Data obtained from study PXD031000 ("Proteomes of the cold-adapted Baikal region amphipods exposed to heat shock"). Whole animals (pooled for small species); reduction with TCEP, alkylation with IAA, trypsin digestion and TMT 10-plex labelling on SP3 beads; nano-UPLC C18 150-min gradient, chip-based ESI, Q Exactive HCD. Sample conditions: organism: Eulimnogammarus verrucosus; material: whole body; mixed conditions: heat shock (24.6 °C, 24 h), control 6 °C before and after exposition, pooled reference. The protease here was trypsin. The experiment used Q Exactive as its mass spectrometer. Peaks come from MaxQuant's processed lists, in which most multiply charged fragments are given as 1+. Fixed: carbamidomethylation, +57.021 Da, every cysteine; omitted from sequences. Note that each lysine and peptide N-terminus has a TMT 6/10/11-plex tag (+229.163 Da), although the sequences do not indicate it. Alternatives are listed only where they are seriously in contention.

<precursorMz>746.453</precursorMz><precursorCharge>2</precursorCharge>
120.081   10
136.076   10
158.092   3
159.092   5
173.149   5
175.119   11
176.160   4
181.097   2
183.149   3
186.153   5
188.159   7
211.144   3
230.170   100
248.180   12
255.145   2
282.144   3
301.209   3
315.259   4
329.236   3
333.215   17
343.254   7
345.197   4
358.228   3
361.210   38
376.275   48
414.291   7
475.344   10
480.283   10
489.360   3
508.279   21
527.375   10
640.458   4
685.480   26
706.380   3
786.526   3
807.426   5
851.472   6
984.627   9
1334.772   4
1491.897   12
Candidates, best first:
1) MFPTTPLVK [confident]
Explained intensity: 71%; Bond coverage: 6 of 8; Neutral mass: 1490.891 Da; Order taken from the database: P3-T4, P6-L7
Fragment matches: 120.081 Imm-F | 183.149 int. PL-CO | 211.144 int. PL | 230.170 whole tag | 333.215 a1+ | 361.210 b1+ | 376.275 y1+ | 475.344 y2+ | 480.283 a2+ | 508.279 b2+ | 685.480 y4+ | 706.380 b4+ | 786.526 y5+ | 807.426 b5+ | 984.627 y7+ | 1491.897 prec+